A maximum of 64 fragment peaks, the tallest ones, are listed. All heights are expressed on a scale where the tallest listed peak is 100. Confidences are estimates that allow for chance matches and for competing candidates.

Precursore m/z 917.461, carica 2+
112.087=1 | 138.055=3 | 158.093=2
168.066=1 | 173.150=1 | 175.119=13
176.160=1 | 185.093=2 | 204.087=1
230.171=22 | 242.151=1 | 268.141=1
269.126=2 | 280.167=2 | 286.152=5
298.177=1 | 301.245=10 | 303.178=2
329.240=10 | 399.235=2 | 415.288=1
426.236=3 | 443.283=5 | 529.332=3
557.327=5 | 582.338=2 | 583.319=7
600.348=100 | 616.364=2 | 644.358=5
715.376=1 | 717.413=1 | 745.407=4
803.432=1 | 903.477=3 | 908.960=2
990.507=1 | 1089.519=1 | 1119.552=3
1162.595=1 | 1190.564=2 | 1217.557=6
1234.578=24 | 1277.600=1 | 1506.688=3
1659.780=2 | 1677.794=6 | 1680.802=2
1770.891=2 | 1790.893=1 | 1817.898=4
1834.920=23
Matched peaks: y1 (175.119), y2 (303.178), y5 (600.348), y6 (715.376), y10 (1089.519), y11 (1190.564), y12 (1277.600), b1 (329.240), b2 (443.283), b3 (557.327), b4 (644.358), b5 (745.407), b7 (903.477), b8 (990.507), b9 (1119.552), b10 (1234.578), y1-17 (158.093), y2-17 (286.152), y3-17 (399.235), y5-18 (582.338), y5-17 (583.319), b10-17 (1217.557), a1 (301.245), a2 (415.288), a3 (529.332), a4 (616.364), a5 (717.413), int(PS) (185.093), int(LQ) (242.151), int(PSL-18) (280.167), int(PSL) (298.177), int(PSLQ) (426.236), imm. R-17 (112.087), whole tag (230.171)
Ranking: {"[+229.1629]-VNNSTGTSEDPSLQR": "firm"}
Formula: C71[13C]4H125N22[15N]O30
Theoretical neutral mass: 1832.9067 Da
Backbone bonds with an ion: 11 of 14
Protein's organism: Homo sapiens
Neutral mass: 1832.907 Da

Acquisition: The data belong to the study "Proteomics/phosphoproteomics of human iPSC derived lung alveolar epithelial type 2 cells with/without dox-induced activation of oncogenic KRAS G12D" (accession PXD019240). The origin of the sample is Homo sapiens. Experimental condition: strain: iPSC line with NKX2-1 GFP and SFTPC tdTomato reporters; material: iPSC-derived alveolar epithelial type 2 cells; genotype: doxycycline-inducible KRAS G12D in AAVS1; extract: whole proteome; tmt mix: doxycycline vs vehicle. Proteolysis was carried out with trypsin. For these measurements the instrument was Q Exactive HF-X. Charge deconvolution was applied to those fragments whose charge was readable.